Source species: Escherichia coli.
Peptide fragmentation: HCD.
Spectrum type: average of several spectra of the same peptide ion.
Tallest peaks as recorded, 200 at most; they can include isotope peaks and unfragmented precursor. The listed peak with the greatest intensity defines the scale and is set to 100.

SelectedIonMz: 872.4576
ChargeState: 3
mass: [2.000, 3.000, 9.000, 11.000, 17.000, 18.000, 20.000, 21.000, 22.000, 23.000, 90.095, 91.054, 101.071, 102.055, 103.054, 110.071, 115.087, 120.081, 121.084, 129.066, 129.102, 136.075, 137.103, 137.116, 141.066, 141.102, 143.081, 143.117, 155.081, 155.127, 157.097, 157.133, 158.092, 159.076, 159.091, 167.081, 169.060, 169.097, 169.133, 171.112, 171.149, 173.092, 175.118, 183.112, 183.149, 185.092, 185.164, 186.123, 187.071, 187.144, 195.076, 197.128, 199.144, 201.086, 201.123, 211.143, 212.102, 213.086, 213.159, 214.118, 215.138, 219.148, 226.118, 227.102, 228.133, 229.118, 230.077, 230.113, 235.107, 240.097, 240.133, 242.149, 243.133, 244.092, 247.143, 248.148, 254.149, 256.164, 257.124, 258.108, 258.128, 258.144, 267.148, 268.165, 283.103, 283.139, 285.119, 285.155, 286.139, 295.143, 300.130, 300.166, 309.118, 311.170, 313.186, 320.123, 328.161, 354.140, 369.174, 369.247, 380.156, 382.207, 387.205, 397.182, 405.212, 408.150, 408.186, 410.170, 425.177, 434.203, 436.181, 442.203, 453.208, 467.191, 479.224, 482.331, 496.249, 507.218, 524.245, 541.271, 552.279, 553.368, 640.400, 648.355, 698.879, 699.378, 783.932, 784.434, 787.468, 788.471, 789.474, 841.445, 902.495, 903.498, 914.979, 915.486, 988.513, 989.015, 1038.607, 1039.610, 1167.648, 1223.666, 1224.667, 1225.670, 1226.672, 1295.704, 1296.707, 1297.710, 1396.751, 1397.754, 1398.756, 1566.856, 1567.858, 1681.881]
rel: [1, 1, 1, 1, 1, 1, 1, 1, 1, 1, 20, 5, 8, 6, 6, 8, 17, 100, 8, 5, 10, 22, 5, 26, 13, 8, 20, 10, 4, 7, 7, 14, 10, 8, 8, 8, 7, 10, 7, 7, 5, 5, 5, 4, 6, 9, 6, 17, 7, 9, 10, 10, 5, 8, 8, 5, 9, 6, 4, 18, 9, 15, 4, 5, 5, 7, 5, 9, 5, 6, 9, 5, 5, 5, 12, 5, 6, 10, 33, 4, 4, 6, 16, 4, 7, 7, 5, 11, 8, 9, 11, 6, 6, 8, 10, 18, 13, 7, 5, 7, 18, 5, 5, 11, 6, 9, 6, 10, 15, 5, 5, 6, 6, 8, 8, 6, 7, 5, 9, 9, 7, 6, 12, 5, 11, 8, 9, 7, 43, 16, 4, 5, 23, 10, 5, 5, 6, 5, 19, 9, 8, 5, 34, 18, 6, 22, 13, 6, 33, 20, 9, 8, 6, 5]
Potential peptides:
  AANANVVFFDGITAGEK(+8)DFSALIAR(+10): 0.99
PTMs: a heavy SILAC label on K17 and a heavy SILAC label on R25
Molecular formula: C105[13C]12H181N25[15N]6O36
Theoretical neutral mass: 2614.3510 Da
Intensity explained: 66%
Bonds covered: 19 of 24
Species: Escherichia coli
Order not fixed by the main ion series: V7-F9, G11-I12, A24-R25
Explained peaks: 120.081 is imm. F, 787.468 is y7, 1224.667 is y11, 257.124 is b3, 1396.751 is y13, 902.495 is y8, 1295.704 is y12, 1397.754 is y13 isotope, 143.081 is b2, 1038.607 is y9, 320.123 is internal FDG, 1225.670 is y11 isotope, 214.118 is internal NV, 115.087 is a2, 186.123 is internal NV-CO, 788.471 is y7 isotope, 267.148 is internal FF-CO, 425.177 is b5-NH3, 219.148 is internal VF-CO, 328.161 is b4, 141.066 is internal SA-H2O, 1296.707 is y12 isotope, 247.143 is internal VF, 640.400 is y6, 300.130 is internal NAN, 698.879 is y13++, 285.155 is internal ANV, 197.128 is internal IT-H2O, 410.170 is internal FFD, 903.498 is y8 isotope, 256.164 is y2, 143.117 is internal GI-CO, 313.186 is internal NVV, 187.144 is internal IT-CO, 230.113 is internal TAG, 783.932 is y15++, 295.143 is internal FF, 524.245 is b6-NH3, 212.102 is internal TAG-H2O, 1039.610 is y9 isotope, 1398.756 is y13 2nd isotope, 541.271 is b6, 215.138 is internal IT, 699.378 is y13++ isotope, 159.076 is internal SA, 121.084 is imm. F isotope, 467.191 is internal FFDG, 101.071 is internal AG-CO, 1566.856 is y15, 1167.648 is y10, 286.139 is internal DGI, 171.112 is internal GI, 169.060 is internal GE-H2O, 369.247 is y3, 784.434 is y15++ isotope, 187.071 is internal GE, 442.203 is b5, 1226.672 is y11 2nd isotope, 553.368 is y5, 482.331 is y4, 102.055 is imm. E, 1567.858 is y15 isotope, 300.166 is a4, 240.097 is b3-NH3, 1297.710 is y12 2nd isotope, 173.092 is internal TA, 841.445 is y16++, 199.144 is internal VV, 1681.881 is y16, 648.355 is y12++, 235.107 is internal FS, 171.149 is internal VV-CO, 129.066 is internal AG, 258.128 is b3 isotope, 258.108 is internal AGE, 155.081 is internal TA-H2O, 789.474 is y7 2nd isotope